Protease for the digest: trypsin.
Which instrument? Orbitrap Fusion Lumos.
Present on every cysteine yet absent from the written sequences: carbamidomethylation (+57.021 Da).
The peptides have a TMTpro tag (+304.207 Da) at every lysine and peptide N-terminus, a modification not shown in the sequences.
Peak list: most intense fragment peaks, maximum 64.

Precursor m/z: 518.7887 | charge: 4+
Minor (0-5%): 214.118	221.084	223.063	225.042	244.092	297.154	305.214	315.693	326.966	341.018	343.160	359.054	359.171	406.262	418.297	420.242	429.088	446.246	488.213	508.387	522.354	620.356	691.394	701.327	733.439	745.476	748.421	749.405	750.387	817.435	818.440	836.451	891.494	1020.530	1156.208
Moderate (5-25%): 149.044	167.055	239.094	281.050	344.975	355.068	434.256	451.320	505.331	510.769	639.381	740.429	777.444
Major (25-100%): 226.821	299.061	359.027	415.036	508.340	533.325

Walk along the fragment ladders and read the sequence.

Since the precursor at m/z 518.7887 has charge 4+, its neutral mass is 2071.126 Da.

Reading from the C-terminal end, the y series starts at water plus a proton (19.018):
y1 451.320: +432.302 = K(+304.21)
y2 508.340: +57.020 = G
y3 639.381: +131.041 = M
y4 740.429: +101.048 = T
Final y -> MH+: 1331.70 = an unread stretch

b series from the N-terminal end, starting value H+ (1.007):
b1 434.256: +433.249 = E with the terminal +304.21
b2 533.325: +99.069 = V
b4 777.444: +244.119 = a gap that fits F + P, or L/I + M (order open)
b5 891.494: +114.050 = N
b6 1020.530: +129.036 = E

Between the cleavages of b 1020.530 and y 740.429, by the precursor mass: 312.18 = an unread stretch

Reading, N- to C-terminus: EV[244.119]NE[312.18]TMGK (unresolved stretches are given as masses).

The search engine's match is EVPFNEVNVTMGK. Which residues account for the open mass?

- PF: calculated 244.121, observed 244.119
- VNV: calculated 312.180, observed 312.18
The peptide's calculated mass is 2071.127 Da.

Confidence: very strong
What each peak is: 451.32 y_1, 508.34 y_2, 639.38 y_3, 740.43 y_4, 434.26 b_1, 533.33 b_2, 777.44 b_4, 891.49 b_5, 1020.53 b_6, 406.26 a_1, 505.33 a_2, 343.16 int(NEV), 359.17 int(PFN), 488.21 int(PFNE), 701.33 int(PFNEVN), 305.21 tag ion